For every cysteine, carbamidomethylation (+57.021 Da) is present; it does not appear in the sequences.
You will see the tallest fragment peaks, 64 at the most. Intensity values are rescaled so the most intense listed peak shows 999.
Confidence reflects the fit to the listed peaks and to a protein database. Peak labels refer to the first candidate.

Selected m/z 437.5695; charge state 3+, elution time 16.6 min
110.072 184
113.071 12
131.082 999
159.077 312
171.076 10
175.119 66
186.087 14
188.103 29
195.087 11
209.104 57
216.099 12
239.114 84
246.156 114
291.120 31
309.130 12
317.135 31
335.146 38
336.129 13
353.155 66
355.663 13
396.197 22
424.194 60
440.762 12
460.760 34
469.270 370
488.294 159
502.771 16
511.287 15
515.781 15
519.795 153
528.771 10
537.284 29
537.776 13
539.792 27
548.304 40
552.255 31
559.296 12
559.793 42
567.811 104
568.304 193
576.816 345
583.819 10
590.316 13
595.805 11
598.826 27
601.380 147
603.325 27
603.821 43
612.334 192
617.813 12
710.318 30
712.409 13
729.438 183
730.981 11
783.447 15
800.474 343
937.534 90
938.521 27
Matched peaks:
y1 +R 175.12
y2 +A 246.16
y3 +K(gg) 488.29
y4 +I 601.38
y5 +Q 729.44
y6 +A 800.47
y7 +H 937.53
y7²⁺ 469.27
y8²⁺ +T 519.80
y9²⁺ +N 576.82
y10²⁺ +A 612.33
b2 +SA 159.08
b7 710.32
b7²⁺ 355.66
y5-NH3 712.41
y6-NH3 783.45
y7-NH3²⁺ 460.76
y9-H2O²⁺ 567.81
y9-NH3²⁺ 568.30
y10-H2O²⁺ 603.33
y10-NH3²⁺ 603.82
b10-H2O²⁺ 559.79
a2 131.08
int AN 186.09
int NT-CO 188.10
int HA 209.10
int NT 216.10
int TH 239.11
int NTH-H2O 335.15
int NTH 353.16
int ANTH 424.19
imm H 110.07
Shortlist:
1. SANTHAQIK(gg)AR [99%]
Molecular formula: C53H91N21O18
Calculated monoisotopic mass: 1309.6851 Da
Explained intensity: 91%
Bonds covered: 10 of 10
Source protein: Growth/differentiation factor 15 (Gdf15, Q9Z0J7)
Location: 245-255
Organism: Mus musculus

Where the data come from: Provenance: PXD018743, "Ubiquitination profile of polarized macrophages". This sample is of Mus musculus origin. Recorded for this sample: material: macrophages; treatment: vehicle (PBS); extract: K-ε-GG ubiquitin remnant peptide enrichment. Proteolytic enzyme: trypsin. Note that the data were acquired on Q Exactive with HCD fragmentation.